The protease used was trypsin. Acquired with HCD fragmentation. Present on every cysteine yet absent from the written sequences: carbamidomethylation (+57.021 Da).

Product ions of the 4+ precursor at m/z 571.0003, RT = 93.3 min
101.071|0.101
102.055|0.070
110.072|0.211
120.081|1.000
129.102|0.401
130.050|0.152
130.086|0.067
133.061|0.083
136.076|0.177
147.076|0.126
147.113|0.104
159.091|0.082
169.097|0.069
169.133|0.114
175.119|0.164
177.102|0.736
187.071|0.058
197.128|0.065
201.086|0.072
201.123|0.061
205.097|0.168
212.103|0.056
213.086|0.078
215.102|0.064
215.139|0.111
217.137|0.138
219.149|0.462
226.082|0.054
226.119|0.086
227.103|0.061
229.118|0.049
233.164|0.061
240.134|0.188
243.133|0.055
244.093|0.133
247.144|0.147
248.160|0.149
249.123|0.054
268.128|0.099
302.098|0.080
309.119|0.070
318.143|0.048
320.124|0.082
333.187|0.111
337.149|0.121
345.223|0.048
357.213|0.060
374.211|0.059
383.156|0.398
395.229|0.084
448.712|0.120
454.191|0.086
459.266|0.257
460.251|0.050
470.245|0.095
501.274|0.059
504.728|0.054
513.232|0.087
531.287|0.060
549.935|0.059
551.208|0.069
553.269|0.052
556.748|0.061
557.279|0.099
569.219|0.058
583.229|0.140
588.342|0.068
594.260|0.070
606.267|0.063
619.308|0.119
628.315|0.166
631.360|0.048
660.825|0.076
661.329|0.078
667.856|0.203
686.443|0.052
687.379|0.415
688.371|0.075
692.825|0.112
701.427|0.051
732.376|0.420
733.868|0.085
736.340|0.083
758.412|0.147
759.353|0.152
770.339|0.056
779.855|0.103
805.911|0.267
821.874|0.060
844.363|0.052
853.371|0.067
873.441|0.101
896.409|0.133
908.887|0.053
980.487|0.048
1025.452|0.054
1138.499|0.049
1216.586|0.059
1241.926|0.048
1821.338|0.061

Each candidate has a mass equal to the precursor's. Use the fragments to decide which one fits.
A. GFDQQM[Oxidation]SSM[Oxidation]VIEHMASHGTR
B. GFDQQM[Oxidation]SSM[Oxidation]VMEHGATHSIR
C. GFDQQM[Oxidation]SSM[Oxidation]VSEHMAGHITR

A, peptide GFDQQM[Oxidation]SSM[Oxidation]VIEHMASHGTR.

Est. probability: 0.99
Peaks accounted for: {"imm. Q": 101.071, "imm. E": 102.055, "imm. H": 110.072, "imm. F": 120.081, "y1": 175.119, "a2": 177.102, "b2": 205.097, "b3": 320.124, "y3": 333.187, "y8++": 448.712, "y4": 470.245, "y9++": 513.232, "y5": 557.279, "y11++": 619.308, "y6": 628.315, "y12-CH4SO++": 660.825, "y12-CH4SO++ isotope": 661.329, "y12++": 692.825, "y13++": 736.340, "y7": 759.353, "y14++": 779.855, "y15-H2O++": 844.363, "y15++": 853.371, "y8": 896.409, "y16-NH3++": 908.887, "y9": 1025.452}